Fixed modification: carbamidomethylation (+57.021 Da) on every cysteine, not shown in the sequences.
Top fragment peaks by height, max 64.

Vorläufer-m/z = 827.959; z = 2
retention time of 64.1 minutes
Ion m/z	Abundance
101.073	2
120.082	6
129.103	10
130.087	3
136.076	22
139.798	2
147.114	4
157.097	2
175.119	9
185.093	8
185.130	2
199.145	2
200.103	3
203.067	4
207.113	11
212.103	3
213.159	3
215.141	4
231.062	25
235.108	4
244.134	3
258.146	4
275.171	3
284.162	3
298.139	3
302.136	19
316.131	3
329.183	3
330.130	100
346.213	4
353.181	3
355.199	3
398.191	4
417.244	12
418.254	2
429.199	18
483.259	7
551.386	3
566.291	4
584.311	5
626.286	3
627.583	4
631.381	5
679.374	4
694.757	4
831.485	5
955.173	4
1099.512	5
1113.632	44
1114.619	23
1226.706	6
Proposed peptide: DDVVLPSVAQTIAAGAK (99%)
Monoisotopic mass: 1653.8938 Da
Cleavages seen: 9 of 16
Source protein: Peptidase S9 prolyl oligopeptidase catalytic domain-containing protein (HMPREF9195_01366, A0AA87NQJ8)
Position in protein: 232-248
Observed mass: 1653.903 Da
Order not fixed by the main ion series: P6-Q10, T11-I12, G15-A16
Fragment assignments:
* 101.07 = Q immonium
* 129.10 = y1-H2O
* 130.09 = y1-NH3
* 147.11 = y1
* 157.10 = int PS-CO
* 185.09 = int PS
* 185.13 = int IA
* 199.15 = int VV
* 200.10 = int AQ
* 203.07 = a2
* 213.16 = int VL
* 215.14 = int TI
* 231.06 = b2
* 258.15 = y3-NH3
* 275.17 = y3
* 284.16 = int PSV
* 302.14 = a3
* 329.18 = y4-NH3
* 330.13 = b3
* 346.21 = y4
* 355.20 = int PSVA
* 417.24 = y5
* 429.20 = b4
* 483.26 = int PSVAQ
* 631.38 = y7
* 1113.63 = y12
* 1226.71 = y13

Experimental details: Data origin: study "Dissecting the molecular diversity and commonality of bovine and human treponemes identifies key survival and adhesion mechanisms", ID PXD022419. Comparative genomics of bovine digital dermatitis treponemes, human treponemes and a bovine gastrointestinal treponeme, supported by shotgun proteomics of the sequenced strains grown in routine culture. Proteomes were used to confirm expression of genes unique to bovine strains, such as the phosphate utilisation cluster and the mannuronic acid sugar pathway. Experimental condition: organism: Treponema sp. T19; material: cell pellet. The digesting enzyme was trypsin. Measurements were performed with Q Exactive as the instrument.